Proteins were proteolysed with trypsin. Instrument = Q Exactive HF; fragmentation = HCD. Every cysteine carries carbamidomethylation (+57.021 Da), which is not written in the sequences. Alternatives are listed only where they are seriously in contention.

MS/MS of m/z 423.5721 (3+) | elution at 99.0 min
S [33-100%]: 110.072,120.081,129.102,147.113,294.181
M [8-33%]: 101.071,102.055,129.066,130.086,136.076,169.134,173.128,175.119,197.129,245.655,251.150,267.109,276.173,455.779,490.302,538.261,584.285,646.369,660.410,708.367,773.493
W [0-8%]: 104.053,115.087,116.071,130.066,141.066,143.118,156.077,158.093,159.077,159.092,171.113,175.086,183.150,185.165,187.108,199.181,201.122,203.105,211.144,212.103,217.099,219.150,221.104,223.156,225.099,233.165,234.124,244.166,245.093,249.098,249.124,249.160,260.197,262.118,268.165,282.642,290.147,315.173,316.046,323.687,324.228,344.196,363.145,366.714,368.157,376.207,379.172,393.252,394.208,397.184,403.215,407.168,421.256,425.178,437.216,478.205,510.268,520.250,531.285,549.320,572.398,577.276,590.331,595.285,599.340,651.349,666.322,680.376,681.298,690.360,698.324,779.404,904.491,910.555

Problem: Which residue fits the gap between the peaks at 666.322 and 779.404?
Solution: A difference of 113.082 is observed; it matches leucine or isoleucine (L/I), residue mass 113.084.

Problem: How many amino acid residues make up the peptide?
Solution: Number of residues: 12.

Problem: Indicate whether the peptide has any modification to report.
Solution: Negative.

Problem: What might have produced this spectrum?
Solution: AGTEHLGLPVFK
How sure: 99%

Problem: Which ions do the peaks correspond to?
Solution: 101.071: a(2), 102.055: Imm-E, 110.072: Imm-H, 120.081: Imm-F, 129.066: b(2), 129.102: y(1)-H2O, 130.086: y(1)-NH3, 141.066: internal-GT-H2O, 143.118: internal-LG-CO, 147.113: y(1), 159.077: internal-GT, 171.113: internal-LG, 183.150: internal-LP-CO, 197.129: y(3)²⁺, 211.144: internal-LP, 212.103: b(3)-H2O, 223.156: internal-HL-CO, 245.655: y(4)²⁺, 249.098: internal-EH-H2O, 251.150: internal-HL, 267.109: internal-EH, 268.165: internal-GLP, 276.173: y(2)-H2O, 294.181: y(2), 344.196: internal-PVF, 368.157: internal-TEH, 393.252: y(3), 421.256: internal-HLGL, 425.178: internal-GTEH, 437.216: internal-EHLG, 455.779: y(8)²⁺, 478.205: b(5)-H2O, 490.302: y(4), 590.331: y(11)-H2O²⁺, 599.340: y(11)²⁺, 660.410: y(6), 666.322: b(7), 773.493: y(7), 779.404: b(8), 910.555: y(8)

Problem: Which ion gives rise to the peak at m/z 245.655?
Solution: m/z 245.655 is assigned as y(4)²⁺, that is, the last 4 residues (PVFK), charge 2+.

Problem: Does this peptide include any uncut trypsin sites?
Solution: No missed sites.

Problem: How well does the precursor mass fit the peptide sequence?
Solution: A theoretical m/z of 423.5714 puts the error at +1.6 ppm.